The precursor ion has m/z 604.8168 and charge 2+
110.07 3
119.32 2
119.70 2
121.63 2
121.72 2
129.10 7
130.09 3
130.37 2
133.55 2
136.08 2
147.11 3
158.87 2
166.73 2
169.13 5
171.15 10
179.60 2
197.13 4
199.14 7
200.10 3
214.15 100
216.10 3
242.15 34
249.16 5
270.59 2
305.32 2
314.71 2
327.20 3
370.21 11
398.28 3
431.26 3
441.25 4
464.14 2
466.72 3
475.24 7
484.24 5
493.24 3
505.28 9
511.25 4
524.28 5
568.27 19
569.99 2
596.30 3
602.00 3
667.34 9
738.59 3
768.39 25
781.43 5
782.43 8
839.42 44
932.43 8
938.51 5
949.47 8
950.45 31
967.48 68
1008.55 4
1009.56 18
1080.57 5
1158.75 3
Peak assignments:
- y1 +K, 147.11
- y4 +NSY, 511.25
- y5 +G, 568.27
- y6 +V, 667.34
- y7 +T, 768.39
- y8 +A, 839.42
- y9 +Q, 967.48
- y9^2, 484.24
- y10 +L, 1080.57
- b2 +(cam)-AL, 242.15
- b3 +Q, 370.21
- b4 +A, 441.25
- y1-18, 129.10
- y1-17, 130.09
- y4-18, 493.24
- y9-18, 949.47
- y9-17, 950.45
- y9-18^2, 475.24
- b5-18, 524.28
- a2, 214.15
- precursor-17^2, 596.30
- QA internal, 200.10
- imm. Y, 136.08
Peptide call: (cam)-ALQATVGNSYK
Match probability: 65%
Other possibilities: other - 35%

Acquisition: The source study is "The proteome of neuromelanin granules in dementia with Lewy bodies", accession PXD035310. Sampled organism(s): Homo sapiens. The enzyme used for digestion was trypsin. Precursors were fragmented using HCD; instrument: Orbitrap Fusion Lumos.